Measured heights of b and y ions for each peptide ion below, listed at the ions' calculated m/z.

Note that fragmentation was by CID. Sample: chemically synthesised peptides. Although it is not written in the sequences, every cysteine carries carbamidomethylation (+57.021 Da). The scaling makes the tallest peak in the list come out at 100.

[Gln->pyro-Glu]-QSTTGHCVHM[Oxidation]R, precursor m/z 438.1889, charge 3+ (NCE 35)
(175.119 5)[y1]  (199.071 2)[b2]  (230.110 4)[y3 2+]  (279.644 2)[y4 2+]  (298.127 1)[b6 2+]
(300.119 3)[b3]  (322.154 8)[y2]  (359.660 25)[y5 2+]  (378.142 3)[b7 2+]  (401.167 13)[b4]
(427.677 33)[b8 2+]  (456.700 100)[y7 2+]  (458.188 2)[b5]  (459.213 21)[y3]  (496.206 8)[b9 2+]
(507.224 59)[y8 2+]  (558.282 25)[y4]  (569.724 3)[b10 2+]  (595.247 6)[b6]  (718.312 9)[y5]
(755.278 4)[b7]  (854.346 3)[b8]  (855.371 1)[y6]

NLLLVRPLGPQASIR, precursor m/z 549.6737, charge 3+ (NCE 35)
(228.134 12)[b2]  (336.195 1)[y6 2+]  (341.218 26)[b3]  (355.240 2)[b6 2+]  (446.272 1)[y4]
(454.302 16)[b4]  (469.775 6)[y9 2+]  (597.359 39)[y11 2+]  (653.901 100)[y12 2+]  (671.383 1)[y6]
(709.472 3)[b6]  (710.443 75)[y13 2+]  (938.542 2)[y9]

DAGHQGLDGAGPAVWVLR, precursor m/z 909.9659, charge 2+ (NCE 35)
(288.203 6)[y2]  (381.152 23)[b4]  (387.271 12)[y3]  (461.704 3)[b10 2+]  (490.215 2)[b11 2+]
(509.210 24)[b5]  (538.741 1)[b12 2+]  (566.232 8)[b6]  (573.351 55)[y4]  (574.260 25)[b13 2+]
(623.794 1)[b14 2+]  (627.354 1)[y12 2+]  (655.864 1)[y13 2+]  (672.419 17)[y5]  (679.316 41)[b7]
(716.834 2)[b15 2+]  (719.894 8)[y14 2+]  (743.456 9)[y6]  (766.368 2)[b16 2+]  (788.423 34)[y15 2+]
(794.343 82)[b8]  (816.934 33)[y16 2+]  (822.910 6)[b17 2+]  (840.509 26)[y7]  (851.364 28)[b9]
(852.452 69)[y17 2+]  (897.531 56)[y8]  (922.401 31)[b10]  (968.568 14)[y9]  (979.423 18)[b11]
(1025.589 100)[y10]  (1076.476 2)[b12]  (1140.616 43)[y11]  (1147.513 9)[b13]  (1246.581 30)[b14]
(1253.700 9)[y12]  (1310.722 70)[y13]  (1432.660 7)[b15]  (1438.780 22)[y14]  (1531.729 8)[b16]
(1644.813 11)[b17]

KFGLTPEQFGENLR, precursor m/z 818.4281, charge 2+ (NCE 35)
(276.171 3)[b2]  (288.203 1)[y2]  (402.246 6)[y3]  (446.276 5)[b4]  (531.289 2)[y4]
(545.270 5)[y9 2+]  (547.324 11)[b5]  (588.310 7)[y5]  (595.794 3)[y10 2+]  (617.809 4)[b11 2+]
(735.378 8)[y6]  (754.381 12)[y13 2+]  (773.419 6)[b7]  (863.437 9)[y7]  (901.478 2)[b8]
(992.480 3)[y8]  (1048.546 2)[b9]  (1089.532 100)[y9]  (1190.580 26)[y10]  (1234.610 5)[b11]
(1303.664 3)[y11]  (1348.653 1)[b12]  (1360.686 15)[y12]  (1461.737 2)[b13]  (1507.754 5)[y13]

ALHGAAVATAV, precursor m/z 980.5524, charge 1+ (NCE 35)
(379.209 3)[b4]  (450.246 5)[b5]  (521.283 13)[b6]  (602.351 4)[y7]  (620.352 50)[b7]
(691.389 57)[b8]  (792.436 37)[b9]  (796.431 17)[y9]  (863.473 100)[b10]  (909.515 4)[y10]

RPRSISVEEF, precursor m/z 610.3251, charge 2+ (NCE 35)
(254.161 19)[b2]  (295.129 2)[y2]  (349.209 5)[b6 2+]  (398.743 9)[b7 2+]  (410.262 4)[b3]
(424.171 3)[y3]  (463.264 76)[b8 2+]  (483.748 2)[y8 2+]  (497.294 2)[b4]  (523.240 2)[y4]
(527.786 100)[b9 2+]  (532.275 3)[y9 2+]  (723.356 1)[y6]  (796.479 4)[b7]  (810.388 2)[y7]
(925.521 6)[b8]  (966.489 24)[y8]  (1054.564 2)[b9]  (1063.542 10)[y9]